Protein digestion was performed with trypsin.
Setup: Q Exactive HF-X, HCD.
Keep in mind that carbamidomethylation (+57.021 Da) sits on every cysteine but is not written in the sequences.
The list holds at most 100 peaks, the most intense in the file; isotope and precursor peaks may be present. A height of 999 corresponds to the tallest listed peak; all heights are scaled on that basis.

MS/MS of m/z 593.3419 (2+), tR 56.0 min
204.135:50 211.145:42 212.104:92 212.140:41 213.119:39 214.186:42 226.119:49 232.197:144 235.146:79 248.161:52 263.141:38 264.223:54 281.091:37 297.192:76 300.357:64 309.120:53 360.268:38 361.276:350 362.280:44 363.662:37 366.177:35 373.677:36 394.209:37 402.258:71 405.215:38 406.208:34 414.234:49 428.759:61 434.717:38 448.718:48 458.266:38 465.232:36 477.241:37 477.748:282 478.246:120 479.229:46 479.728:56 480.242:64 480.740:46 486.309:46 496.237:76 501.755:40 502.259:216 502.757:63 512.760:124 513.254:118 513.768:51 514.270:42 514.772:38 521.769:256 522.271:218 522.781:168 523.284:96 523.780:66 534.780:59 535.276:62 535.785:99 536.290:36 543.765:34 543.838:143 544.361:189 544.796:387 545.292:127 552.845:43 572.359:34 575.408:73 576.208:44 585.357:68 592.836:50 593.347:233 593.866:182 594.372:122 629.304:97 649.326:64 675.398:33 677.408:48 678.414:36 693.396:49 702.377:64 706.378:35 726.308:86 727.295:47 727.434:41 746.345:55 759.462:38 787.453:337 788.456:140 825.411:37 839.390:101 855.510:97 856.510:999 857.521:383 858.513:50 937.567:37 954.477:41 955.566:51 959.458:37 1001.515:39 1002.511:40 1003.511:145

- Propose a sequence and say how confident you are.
  K(+4.03)VPS(+79.97)DTLPLK(+4.03)
Conf.: very strong

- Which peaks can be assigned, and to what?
  264.223 → y_2
361.276 → y_3
575.408 → y_5
477.748 → y_8 2+
232.197 → b_2
825.411 → b_7
759.462 → y_7-H3PO4
856.510 → y_8-H3PO4
428.759 → y_8-H3PO4 2+
214.186 → b_2-H2O
727.434 → b_7-H3PO4
937.567 → b_9-H3PO4
362.280 → y_3 isotope
478.246 → y_8 2+ isotope
857.521 → y_8-H3PO4 isotope

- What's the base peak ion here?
  The signal at m/z 856.510 corresponds to y_8-H3PO4, namely the last 8 residues (PSDTLPLK), charge 1+ after loss of phosphoric acid.

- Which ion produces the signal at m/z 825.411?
  m/z 825.411 corresponds to b_7, i.e. the first 7 residues (KVPSDTL), charge 1+.

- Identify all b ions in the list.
  b2 and b7.

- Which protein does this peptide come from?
  Forkhead box protein N3 (FOXN3, O00409), residues 429 to 438.